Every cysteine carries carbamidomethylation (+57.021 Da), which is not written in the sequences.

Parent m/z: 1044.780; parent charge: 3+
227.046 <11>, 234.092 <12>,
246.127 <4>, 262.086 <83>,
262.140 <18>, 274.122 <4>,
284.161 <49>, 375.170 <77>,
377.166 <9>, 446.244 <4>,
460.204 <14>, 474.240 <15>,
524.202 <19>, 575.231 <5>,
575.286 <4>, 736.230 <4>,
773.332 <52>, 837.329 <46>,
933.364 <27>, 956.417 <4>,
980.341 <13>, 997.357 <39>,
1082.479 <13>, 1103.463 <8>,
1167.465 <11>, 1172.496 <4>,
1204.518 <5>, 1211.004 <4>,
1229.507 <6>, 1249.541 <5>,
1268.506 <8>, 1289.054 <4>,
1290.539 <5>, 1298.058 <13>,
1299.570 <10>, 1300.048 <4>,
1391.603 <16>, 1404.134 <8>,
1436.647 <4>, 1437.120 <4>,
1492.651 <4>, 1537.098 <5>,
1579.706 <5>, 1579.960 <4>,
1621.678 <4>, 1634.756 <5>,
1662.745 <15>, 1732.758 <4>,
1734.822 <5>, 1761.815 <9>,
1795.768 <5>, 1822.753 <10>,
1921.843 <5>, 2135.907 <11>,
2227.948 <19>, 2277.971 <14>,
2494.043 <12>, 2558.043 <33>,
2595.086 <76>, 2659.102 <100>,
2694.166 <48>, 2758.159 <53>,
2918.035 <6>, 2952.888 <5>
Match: TCLVTTDDTSENREELTGICPTDM[Oxidation]DDK (prob. 0.90)
Modifications: oxidation on M24; Calculated monoisotopic mass: 3131.3217 Da; Bonds covered: 12 of 26; Observed mass: 3131.318 Da
Fragment assignments: y23+ 2659.102, b2+ 262.086, b3+ 375.170, y23-CH4SO+ 2595.086, y24+ 2758.159, y7-CH4SO+ 773.332, y24-CH4SO+ 2694.166, y7+ 837.329, y8+ 997.357, y22+ 2558.043, y8-CH4SO+ 933.364, y4+ 524.202, y2+ 262.140, b4+ 474.240, y20-CH4SO+ 2277.971, y4-CH4SO+ 460.204, y8-NH3+ 980.341, a2+ 234.092, y22-CH4SO+ 2494.043, y10+ 1167.465, y3+ 377.166, y10-CH4SO+ 1103.463, y11+ 1268.506, y15+ 1795.768, y10-H2O++ 575.231, y11-CH4SO+ 1204.518, internal CL 274.122, b5+ 575.286, a4+ 446.244, internal CL-CO 246.127, y14-H2O+ 1621.678

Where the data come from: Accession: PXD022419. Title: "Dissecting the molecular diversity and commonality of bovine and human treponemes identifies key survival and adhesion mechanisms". Experimental condition: organism: Treponema phagedenis; material: cell pellet. The protease here was trypsin. Measured on Q Exactive.